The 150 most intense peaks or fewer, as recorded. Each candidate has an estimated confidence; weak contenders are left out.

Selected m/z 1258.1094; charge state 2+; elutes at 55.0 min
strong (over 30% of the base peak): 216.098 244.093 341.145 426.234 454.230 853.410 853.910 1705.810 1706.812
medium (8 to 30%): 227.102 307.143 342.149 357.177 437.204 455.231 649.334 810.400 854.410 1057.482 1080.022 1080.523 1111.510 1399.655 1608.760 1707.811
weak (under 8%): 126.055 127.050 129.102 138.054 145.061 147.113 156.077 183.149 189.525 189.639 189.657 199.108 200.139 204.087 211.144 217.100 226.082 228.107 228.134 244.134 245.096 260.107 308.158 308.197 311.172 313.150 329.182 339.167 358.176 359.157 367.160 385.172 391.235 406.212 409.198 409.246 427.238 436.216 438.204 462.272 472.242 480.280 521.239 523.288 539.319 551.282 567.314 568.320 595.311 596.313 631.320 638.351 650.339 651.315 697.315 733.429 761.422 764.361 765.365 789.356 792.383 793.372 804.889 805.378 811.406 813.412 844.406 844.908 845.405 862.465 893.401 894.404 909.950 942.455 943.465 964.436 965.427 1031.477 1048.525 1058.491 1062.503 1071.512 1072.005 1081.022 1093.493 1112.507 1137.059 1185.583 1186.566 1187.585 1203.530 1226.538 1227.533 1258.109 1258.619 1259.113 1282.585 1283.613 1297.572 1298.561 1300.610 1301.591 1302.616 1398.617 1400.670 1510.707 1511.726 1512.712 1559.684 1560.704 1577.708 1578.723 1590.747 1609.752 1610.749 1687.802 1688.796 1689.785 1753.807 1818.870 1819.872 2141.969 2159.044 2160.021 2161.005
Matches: {"D(cam)AIPENLPPLTADFAEDKDVC(cam)K": "uncertain, 45%", "(cam)-DAIPENLPPLTADFAEDKDVC(cam)K": "outside chance, 25%"}
The peaks do not settle the modification site.
Peak labels under the best match: 147.113 (y1) | 307.143 (y2) | 406.212 (y3) | 521.239 (y4) | 649.334 (y5) | 764.361 (y6) | 893.401 (y7) | 964.436 (y8) | 1111.510 (y9) | 1226.538 (y10) | 1297.572 (y11) | 1398.617 (y12) | 1608.760 (y14) | 804.889 (y14++) | 1705.810 (y15) | 853.410 (y15++) | 909.950 (y16++) | 2159.044 (y19) | 1080.022 (y19++) | 244.093 (b2) | 357.177 (b3) | 454.230 (b4) | 697.315 (b6) | 810.400 (b7) | 129.102 (y1-H2O) | 631.320 (y5-H2O) | 1093.493 (y9-H2O) | 1590.747 (y14-H2O) | 1687.802 (y15-H2O) | 844.406 (y15-H2O++) | 1071.512 (y19-NH3++) | 226.082 (b2-H2O) | 339.167 (b3-H2O) | 436.216 (b4-H2O) | 792.383 (b7-H2O) | 793.372 (b7-NH3) | 145.061 (a1) | 216.098 (a2) | 329.182 (a3) | 426.234 (a4) | 1258.109 (parent++) | 183.149 (internal IP-CO) | 199.108 (internal PE-CO) | 200.139 (internal NL-CO) | 211.144 (internal IP) | 227.102 (internal PE) | 228.134 (internal NL) | 260.107 (internal VC(cam)) | 308.197 (internal LPP) | 341.145 (internal PEN) | 359.157 (internal DKD) | 409.246 (internal PPLT) | 480.280 (internal PPLTA) | 551.282 (internal PENLP) | 595.311 (internal PPLTAD) | 217.100 (a2 isotope) | 228.107 (internal PE isotope) | 245.096 (b2 isotope) | 342.149 (internal PEN isotope) | 427.238 (a4 isotope) | 455.231 (b4 isotope) | 596.313 (internal PPLTAD isotope) | 650.339 (y5 isotope) | 765.365 (y6 isotope) | 811.406 (b7 isotope) | 844.908 (y15-H2O++ isotope) | 845.405 (y15-H2O++ 2nd isotope) | 853.910 (y15++ isotope) | 854.410 (y15++ 2nd isotope) | 894.404 (y7 isotope) | 1072.005 (y19-NH3++ isotope) | 1080.523 (y19++ isotope) | 1081.022 (y19++ 2nd isotope) | 1112.507 (y9 isotope) | 1227.533 (y10 isotope) | 1258.619 (parent++ isotope) | 1259.113 (parent++ 2nd isotope) | 1609.752 (y14 isotope) | 1610.749 (y14 2nd isotope) | 1688.796 (y15-H2O isotope) | 1706.812 (y15 isotope) | 1707.811 (y15 2nd isotope)

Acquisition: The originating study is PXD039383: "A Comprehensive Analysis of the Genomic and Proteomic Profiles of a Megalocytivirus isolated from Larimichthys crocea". The sample analysed here came from Megalocytivirus sp. Sample conditions: strain: FD201807; material: supernatant of virus-infected cells; genome: OQ475017. The proteins were cleaved with trypsin. Acquired on Q Exactive HF with HCD.